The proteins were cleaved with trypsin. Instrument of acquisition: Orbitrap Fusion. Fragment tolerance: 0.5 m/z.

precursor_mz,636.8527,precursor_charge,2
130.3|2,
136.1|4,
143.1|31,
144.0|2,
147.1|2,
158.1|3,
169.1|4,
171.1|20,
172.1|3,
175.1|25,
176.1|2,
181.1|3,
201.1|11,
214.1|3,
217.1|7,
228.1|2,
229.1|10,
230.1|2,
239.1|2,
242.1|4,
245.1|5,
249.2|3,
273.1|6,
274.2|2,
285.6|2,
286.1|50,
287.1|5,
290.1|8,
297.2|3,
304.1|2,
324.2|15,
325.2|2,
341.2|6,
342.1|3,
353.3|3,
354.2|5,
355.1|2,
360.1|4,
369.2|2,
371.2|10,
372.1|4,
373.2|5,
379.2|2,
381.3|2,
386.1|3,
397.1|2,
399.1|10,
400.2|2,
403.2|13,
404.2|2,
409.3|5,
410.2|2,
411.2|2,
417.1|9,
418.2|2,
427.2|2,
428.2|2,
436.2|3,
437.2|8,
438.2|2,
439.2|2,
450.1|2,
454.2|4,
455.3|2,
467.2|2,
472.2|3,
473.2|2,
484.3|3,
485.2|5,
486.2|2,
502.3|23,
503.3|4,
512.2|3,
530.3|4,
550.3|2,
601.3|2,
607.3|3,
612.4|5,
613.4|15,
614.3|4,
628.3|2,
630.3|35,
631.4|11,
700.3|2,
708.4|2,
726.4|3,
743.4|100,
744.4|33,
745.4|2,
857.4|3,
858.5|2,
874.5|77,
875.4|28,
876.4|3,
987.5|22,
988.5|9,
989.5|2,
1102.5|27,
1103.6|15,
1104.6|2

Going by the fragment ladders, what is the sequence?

The 2+ precursor ion, m/z 636.8527, has neutral mass 1271.691 Da.

y ions in order from the C-terminus, measured from water plus a proton (19.018):
y1 175.1: +156.1 = R
y2 290.1: +115.0 = D
y3 403.2: +113.1 = L/I
y4 502.3: +99.1 = V
y5 630.3: +128.0 = K/Q
y6 743.4: +113.1 = L/I
y7 874.5: +131.1 = M
y8 987.5: +113.0 = L/I
y9 1102.5: +115.0 = D
Mass difference, last y ion to MH+: 170.2 = possibly A + V, or G + L/I (order not shown)

We read the b series from the N-terminus, starting from a proton (1.007):
b2 171.1: +170.1 = possibly A + V, or G + L/I (order not shown)
b3 286.1: +115.0 = D
b4 399.1: +113.0 = L/I
b5 530.3: +131.2 = M

Together the steps give {170.1}DLML(K/Q)VLDR, with each open stretch written as its mass. Read L as L or I.

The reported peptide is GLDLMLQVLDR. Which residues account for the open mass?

170.1: GL, 170.106 by calculation
The whole peptide comes to 1271.691 Da, against 1271.691 measured.

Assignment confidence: firm, 99%
Annotated peaks: 143.1 [a2]; 158.1 [y1-NH3]; 171.1 [b2]; 175.1 [y1]; 273.1 [y2-NH3]; 286.1 [b3]; 290.1 [y2]; 371.2 [a4]; 381.3 [b4-H2O]; 386.1 [y3-NH3]; 399.1 [b4]; 400.2 [b4 isotope]; 403.2 [y3]; 404.2 [y3 isotope]; 484.3 [y4-H2O]; 502.3 [y4]; 503.3 [y4 isotope]; 512.2 [b5-H2O]; 530.3 [b5]; 612.4 [y5-H2O]; 613.4 [y5-NH3]; 614.3 [y5-NH3 isotope]; 630.3 [y5]; 631.4 [y5 isotope]; 726.4 [y6-NH3]; 743.4 [y6]; 744.4 [y6 isotope]; 857.4 [y7-NH3]; 858.5 [y7-NH3 isotope]; 874.5 [y7]; 875.4 [y7 isotope]; 987.5 [y8]; 988.5 [y8 isotope]; 1102.5 [y9]; 1103.6 [y9 isotope]